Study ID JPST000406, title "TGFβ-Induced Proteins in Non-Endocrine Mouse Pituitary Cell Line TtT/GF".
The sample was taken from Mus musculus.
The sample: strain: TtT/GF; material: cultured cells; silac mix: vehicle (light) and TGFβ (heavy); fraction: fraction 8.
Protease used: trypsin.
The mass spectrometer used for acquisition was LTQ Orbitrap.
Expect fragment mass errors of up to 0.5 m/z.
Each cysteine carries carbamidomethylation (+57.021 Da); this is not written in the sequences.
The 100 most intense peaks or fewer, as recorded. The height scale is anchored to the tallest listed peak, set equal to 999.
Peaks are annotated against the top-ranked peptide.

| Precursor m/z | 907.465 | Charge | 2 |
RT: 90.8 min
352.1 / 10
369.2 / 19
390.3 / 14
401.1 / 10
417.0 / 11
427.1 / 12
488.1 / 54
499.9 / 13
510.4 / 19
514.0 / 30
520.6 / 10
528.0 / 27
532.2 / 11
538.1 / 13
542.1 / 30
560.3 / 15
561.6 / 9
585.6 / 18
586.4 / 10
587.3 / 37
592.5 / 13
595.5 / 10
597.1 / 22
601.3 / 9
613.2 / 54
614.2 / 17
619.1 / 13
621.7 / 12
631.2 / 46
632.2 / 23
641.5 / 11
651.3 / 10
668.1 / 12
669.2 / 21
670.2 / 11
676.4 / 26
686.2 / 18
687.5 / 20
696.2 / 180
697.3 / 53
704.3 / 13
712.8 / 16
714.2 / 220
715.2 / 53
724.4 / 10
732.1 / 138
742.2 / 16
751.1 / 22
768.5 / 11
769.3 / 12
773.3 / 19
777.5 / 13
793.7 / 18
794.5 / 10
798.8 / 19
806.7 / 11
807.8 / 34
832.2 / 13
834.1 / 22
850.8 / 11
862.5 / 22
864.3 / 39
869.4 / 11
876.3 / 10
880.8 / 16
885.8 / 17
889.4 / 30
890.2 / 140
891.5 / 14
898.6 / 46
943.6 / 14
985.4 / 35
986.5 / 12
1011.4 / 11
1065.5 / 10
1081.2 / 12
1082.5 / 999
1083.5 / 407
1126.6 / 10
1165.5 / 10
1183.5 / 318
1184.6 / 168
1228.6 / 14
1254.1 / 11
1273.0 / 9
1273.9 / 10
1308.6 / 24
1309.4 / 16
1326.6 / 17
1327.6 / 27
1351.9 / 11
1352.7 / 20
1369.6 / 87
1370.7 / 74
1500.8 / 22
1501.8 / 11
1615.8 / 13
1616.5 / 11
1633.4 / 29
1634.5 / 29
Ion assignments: 488.1 (y4+) | 587.3 (y5+) | 985.4 (y9+) | 1082.5 (y10+) | 1183.5 (y11+) | 1369.6 (y12+) | 1500.8 (y13+) | 751.1 (y13++) | 631.2 (b5+) | 732.1 (b6+) | 669.2 (y6-NH3+) | 676.4 (y12-H2O++) | 613.2 (b5-H2O+) | 714.2 (b6-H2O+) | 1308.6 (b12-H2O+) | 614.2 (b5-H2O+ isotope) | 632.2 (b5+ isotope) | 670.2 (y6-NH3+ isotope) | 715.2 (b6-H2O+ isotope) | 986.5 (y9+ isotope) | 1083.5 (y10+ isotope) | 1184.6 (y11+ isotope) | 1309.4 (b12-H2O+ isotope) | 1370.7 (y12+ isotope) | 1501.8 (y13+ isotope)
Sequence: VTIMWTPPDSVVSGYR[Label:13C(6)]
Probability correct: 99%
Chemical formula: C76[13C]6H126N20O24S
Share of listed intensity explained: 65%
Protein: Fibronectin (Fn1, P11276)
Species: Mus musculus
Neutral mass: 1812.915 Da
Residues the ladder does not order: V1-I3, P8-V11, S13-R16